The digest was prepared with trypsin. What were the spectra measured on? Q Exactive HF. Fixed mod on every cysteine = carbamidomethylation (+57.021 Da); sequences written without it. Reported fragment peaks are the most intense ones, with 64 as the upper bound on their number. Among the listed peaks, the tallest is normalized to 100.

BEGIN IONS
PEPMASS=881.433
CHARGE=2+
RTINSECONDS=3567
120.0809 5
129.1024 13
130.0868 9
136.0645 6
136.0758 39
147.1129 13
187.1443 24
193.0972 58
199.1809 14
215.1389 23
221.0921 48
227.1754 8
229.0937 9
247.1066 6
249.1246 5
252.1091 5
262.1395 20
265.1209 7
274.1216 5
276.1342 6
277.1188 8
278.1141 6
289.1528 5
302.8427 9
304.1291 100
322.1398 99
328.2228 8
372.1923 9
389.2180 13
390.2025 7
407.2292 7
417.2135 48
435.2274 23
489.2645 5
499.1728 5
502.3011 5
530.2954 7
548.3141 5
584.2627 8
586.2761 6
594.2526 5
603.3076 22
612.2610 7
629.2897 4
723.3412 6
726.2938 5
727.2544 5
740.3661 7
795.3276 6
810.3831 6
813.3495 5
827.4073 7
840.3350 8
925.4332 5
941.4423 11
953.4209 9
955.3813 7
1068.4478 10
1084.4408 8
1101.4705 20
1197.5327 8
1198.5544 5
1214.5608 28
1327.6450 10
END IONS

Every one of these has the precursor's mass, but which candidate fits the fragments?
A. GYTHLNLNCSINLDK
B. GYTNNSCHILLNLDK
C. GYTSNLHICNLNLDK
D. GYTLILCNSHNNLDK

(D)

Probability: 99%
Marked peaks:
| m/z | ion |
|---|---|
| 129.10 | y1-H2O |
| 130.09 | y1-NH3 |
| 136.08 | imm. Y |
| 147.11 | y1 |
| 187.14 | internal TL-CO |
| 193.10 | a2 |
| 199.18 | internal LI-CO |
| 215.14 | internal TL |
| 221.09 | b2 |
| 227.18 | internal LI |
| 229.09 | internal NN |
| 247.11 | internal YT-H2O |
| 252.11 | internal HN |
| 262.14 | y2 |
| 265.12 | internal YT |
| 274.12 | internal LC |
| 304.13 | b3-H2O |
| 322.14 | b3 |
| 328.22 | internal TLI |
| 407.23 | a4 |
| 417.21 | b4-H2O |
| 435.23 | b4 |
| 489.26 | y4 |
| 499.17 | internal CNSH |
| 530.30 | b5-H2O |
| 548.31 | b5 |
| 586.28 | y5-NH3 |
| 603.31 | y5 |
| 723.34 | y6-NH3 |
| 740.37 | y6 |
| 810.38 | y7-NH3 |
| 827.41 | y7 |
| 941.44 | y8 |
| 1084.44 | y9-NH3 |
| 1101.47 | y9 |
| 1197.53 | y10-NH3 |
| 1214.56 | y10 |
| 1327.65 | y11 |